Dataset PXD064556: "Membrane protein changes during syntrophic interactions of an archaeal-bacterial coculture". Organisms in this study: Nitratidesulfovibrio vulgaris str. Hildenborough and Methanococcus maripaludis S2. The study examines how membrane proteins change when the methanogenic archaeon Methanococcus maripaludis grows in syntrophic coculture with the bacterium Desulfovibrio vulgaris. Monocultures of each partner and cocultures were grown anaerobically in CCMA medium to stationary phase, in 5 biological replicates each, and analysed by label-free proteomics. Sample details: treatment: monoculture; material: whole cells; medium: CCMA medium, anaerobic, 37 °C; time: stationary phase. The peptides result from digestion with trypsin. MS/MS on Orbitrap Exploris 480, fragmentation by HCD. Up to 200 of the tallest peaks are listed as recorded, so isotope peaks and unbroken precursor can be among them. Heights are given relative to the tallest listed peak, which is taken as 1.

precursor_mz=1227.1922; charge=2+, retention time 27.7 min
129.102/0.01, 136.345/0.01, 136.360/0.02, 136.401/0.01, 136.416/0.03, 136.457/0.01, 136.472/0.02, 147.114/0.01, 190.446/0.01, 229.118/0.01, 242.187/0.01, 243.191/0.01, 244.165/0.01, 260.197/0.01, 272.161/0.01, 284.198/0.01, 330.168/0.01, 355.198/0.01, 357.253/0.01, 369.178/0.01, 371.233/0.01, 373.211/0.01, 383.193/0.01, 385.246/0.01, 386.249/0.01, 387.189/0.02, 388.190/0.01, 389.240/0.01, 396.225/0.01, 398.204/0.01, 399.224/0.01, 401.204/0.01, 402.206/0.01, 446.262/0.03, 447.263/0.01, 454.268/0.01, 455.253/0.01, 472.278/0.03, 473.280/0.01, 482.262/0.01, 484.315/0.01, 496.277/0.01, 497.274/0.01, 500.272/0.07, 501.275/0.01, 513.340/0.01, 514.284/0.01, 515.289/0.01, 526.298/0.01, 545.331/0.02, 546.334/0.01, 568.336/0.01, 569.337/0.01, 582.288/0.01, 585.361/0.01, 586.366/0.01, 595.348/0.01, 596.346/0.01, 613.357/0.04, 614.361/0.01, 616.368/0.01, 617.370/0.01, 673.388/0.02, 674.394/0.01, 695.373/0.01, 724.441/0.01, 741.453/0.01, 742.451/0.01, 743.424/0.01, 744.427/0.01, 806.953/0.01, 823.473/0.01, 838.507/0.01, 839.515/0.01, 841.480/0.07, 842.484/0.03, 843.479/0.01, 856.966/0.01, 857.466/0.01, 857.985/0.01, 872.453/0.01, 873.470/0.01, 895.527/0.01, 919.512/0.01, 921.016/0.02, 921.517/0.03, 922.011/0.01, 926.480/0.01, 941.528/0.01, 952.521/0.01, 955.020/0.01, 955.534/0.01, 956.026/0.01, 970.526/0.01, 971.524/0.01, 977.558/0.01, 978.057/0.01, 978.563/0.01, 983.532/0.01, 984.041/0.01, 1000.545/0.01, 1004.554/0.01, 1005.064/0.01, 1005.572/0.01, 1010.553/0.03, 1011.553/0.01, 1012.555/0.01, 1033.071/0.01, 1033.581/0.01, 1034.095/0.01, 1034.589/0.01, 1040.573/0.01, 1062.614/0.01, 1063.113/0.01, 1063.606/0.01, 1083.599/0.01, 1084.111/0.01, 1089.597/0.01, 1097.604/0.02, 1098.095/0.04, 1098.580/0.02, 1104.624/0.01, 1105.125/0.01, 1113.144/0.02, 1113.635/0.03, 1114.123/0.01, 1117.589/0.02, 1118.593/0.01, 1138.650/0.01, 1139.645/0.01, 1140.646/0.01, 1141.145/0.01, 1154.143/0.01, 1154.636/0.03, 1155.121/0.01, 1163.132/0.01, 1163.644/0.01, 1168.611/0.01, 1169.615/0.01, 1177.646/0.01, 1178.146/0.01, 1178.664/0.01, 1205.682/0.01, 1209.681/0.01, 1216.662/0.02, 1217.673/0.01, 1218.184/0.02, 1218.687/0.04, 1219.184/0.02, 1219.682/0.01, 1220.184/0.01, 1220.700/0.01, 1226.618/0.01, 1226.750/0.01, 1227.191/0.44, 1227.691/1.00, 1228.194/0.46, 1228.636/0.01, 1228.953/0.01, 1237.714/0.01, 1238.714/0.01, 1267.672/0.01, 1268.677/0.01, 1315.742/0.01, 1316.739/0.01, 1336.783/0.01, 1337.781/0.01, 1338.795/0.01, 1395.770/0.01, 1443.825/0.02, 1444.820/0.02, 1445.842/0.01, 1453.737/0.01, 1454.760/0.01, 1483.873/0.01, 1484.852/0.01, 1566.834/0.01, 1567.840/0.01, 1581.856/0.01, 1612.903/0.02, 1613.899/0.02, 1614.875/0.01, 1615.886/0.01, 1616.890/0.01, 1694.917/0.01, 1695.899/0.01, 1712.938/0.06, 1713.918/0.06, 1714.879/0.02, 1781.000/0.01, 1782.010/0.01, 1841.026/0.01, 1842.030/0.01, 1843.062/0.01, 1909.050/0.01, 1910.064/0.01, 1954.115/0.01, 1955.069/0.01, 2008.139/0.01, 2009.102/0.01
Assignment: VETGIIKPGDKVVFEPAGAVGEIK
Certainty: very strong
Modified residues: none; Explained intensity: 86%; Cleavages seen: 23 of 23; Precursor neutral mass: 2452.370 Da; Order taken from the database: none
Peak annotations: y1 147.114, y2 260.197, y3 389.240, y4 446.262, y5 545.331, y6 616.368, y7 673.388, y8 744.427, y9 841.480, y10 970.526, y11 1117.589, y12 1216.662, y13 1315.742, y14 1443.825, y17 1712.938, y17++ 856.966, y18 1841.026, y18++ 921.016, y19 1954.115, y19++ 977.558, y21++ 1062.614, y22++ 1113.144, y23++ 1177.646, b2 229.118, b3 330.168, b4 387.189, b5 500.272, b6 613.357, b7 741.453, b8 838.507, b9 895.527, b10 1010.553, b11 1138.650, b12 1237.714, b13 1336.783, b14 1483.873, b15 1612.903, b15++ 806.953, b17 1781.000, b18++ 919.512, b19 1909.050, b19++ 955.020, b20 2008.139, b20++ 1004.554, b21++ 1033.071, b22++ 1097.604, b23++ 1154.143, y1-H2O 129.102, y2-H2O 242.187, y3-H2O 371.233, y9-H2O 823.473, y10-H2O 952.521, y17-H2O 1694.917, y17-NH3 1695.899, y22-NH3++ 1104.624, b4-H2O 369.178, b5-H2O 482.262, b6-H2O 595.348, a5 472.278, a6 585.361, precursor-H2O++ 1218.184, precursor-NH3++ 1218.687, precursor++ 1227.191, internal-TGI 272.161, internal-GII 284.198, internal-TGII 385.246, internal-PAGAV 396.225, internal-KPGD 398.204, internal-VGEI 399.224, internal-ETGI 401.204, internal-PGDKV 497.274, internal-PGDKVV 596.346, y2-H2O M+1 243.191, internal-TGII M+1 386.249, b4 M+1 388.190, internal-ETGI M+1 402.206, y4 M+1 447.263, a5 M+1 473.280, b5 M+1 501.275, y5 M+1 546.334, a6 M+1 586.366, b6 M+1 614.361, y6 M+1 617.370, y7 M+1 674.394, b7 M+1 742.451, b8 M+1 839.515, y9 M+1 842.484, y9 M+2 843.479, y17++ M+1 857.466, y18++ M+1 921.517, y18++ M+2 922.011, y10 M+1 971.524, y19++ M+1 978.057, y19++ M+2 978.563, b20++ M+1 1005.064, b20++ M+2 1005.572, b10 M+1 1011.553, b10 M+2 1012.555, b21++ M+1 1033.581, y21++ M+1 1063.113, y21++ M+2 1063.606, y22-NH3++ M+1 1105.125, y11 M+1 1118.593, b11 M+1 1139.645, b23++ M+1 1154.636, y23++ M+1 1178.146, y12 M+1 1217.673, precursor-NH3++ M+1 1219.184, precursor-NH3++ M+2 1219.682, precursor-NH3++ M+3 1220.184, precursor++ M+1 1227.691, precursor++ M+2 1228.194, b12 M+1 1238.714, y13 M+1 1316.739, b13 M+1 1337.781, b13 M+2 1338.795, y14 M+1 1444.820, b15 M+1 1613.899, b17 M+1 1782.010, y18 M+1 1842.030, b19 M+1 1910.064